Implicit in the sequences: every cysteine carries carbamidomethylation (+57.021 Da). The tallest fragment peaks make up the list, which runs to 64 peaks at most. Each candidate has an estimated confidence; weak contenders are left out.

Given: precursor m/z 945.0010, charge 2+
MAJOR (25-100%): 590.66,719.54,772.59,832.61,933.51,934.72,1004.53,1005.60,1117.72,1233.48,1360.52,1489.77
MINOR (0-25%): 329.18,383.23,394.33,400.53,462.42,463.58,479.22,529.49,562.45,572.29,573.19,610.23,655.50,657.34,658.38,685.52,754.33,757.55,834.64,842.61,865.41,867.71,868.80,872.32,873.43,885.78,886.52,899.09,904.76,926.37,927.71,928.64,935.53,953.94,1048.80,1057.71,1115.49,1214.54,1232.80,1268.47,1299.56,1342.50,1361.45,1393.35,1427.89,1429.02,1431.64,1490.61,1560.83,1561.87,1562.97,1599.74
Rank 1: LSKAEQDIATLEQSISR
Reliability: 99%
Mods: none; Theoretical neutral mass: 1887.9902 Da; Backbone bonds with an ion: 11 of 16; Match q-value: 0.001; Protein match: Leucine-rich repeat flightless-interacting protein 2 (Lrrfip2, Q91WK0); Protein positions: 331-347; Taxon: Mus musculus
Annotation: {"b3": 329.18, "b4-NH3": 383.23, "b4": 400.53, "y4": 462.42, "b5": 529.49, "y5": 590.66, "b6": 657.34, "y6": 719.54, "b7": 772.59, "y7": 832.61, "b8-H2O": 867.71, "b8-H2O isotope": 868.80, "b8": 885.78, "y8": 933.51, "y9": 1004.53, "y9 isotope": 1005.60, "b10": 1057.71, "y10": 1117.72, "y11": 1232.80, "b13": 1427.89, "y13": 1489.77, "y13 isotope": 1490.61, "y14": 1560.83, "y14 isotope": 1561.87}

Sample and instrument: Species sampled: Mus musculus. The study identifies proteins that co-purify with PDZD8 in mouse Neuro2A neuroblastoma cells. FLAG-PDZD8 complexes were immunopurified from cells stably expressing FLAG-PDZD8 or a control vector, separated by SDS-PAGE, and analysed by shotgun proteomics. Peptides found in the control were subtracted from those in the FLAG-PDZD8 sample. The sample: strain: Neuro2A; material: cells; extract: anti-FLAG immunoprecipitate, SDS-PAGE gel. The sample was digested using trypsin. What were the spectra measured on? LTQ Orbitrap. The fragment scans are low resolution (about ±0.5 m/z).